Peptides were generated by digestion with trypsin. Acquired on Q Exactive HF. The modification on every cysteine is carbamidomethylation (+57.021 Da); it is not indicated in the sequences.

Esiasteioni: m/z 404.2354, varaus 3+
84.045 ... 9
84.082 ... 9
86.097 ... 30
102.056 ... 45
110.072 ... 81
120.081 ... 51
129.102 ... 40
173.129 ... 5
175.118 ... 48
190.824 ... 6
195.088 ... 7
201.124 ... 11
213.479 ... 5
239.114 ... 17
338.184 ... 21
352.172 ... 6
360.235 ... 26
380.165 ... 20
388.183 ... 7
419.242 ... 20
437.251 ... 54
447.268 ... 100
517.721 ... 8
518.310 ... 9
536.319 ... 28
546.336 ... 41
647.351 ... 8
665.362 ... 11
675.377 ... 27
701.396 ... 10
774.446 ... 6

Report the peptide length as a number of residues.
The peptide is 11 residues long.

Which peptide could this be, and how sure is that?
HTVVVEVSGKR (confidence 99%)

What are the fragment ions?
175.118 y1, 360.235 y3, 447.268 y4, 546.336 y5, 675.377 y6, 774.446 y7, 239.114 b2, 338.184 b3, 437.251 b4, 536.319 b5, 665.362 b6, 419.242 b4-H2O, 518.310 b5-H2O, 647.351 b6-H2O, 173.129 int TV-CO, 201.124 int TV, 84.045 E-H2O immonium, 84.082 K-NH3 immonium, 102.056 E immonium, 110.072 H immonium

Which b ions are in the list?
b2, b3, b4, b5 and b6.

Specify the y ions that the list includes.
y1, y3, y4, y5, y6 and y7.

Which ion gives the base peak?
At m/z 447.268 the ion is y4, which denotes the last 4 residues (SGKR), charge 1+.

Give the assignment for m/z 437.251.
m/z: 437.251 | Ion: b4 | Description: the first 4 residues (HTVV), charge 1+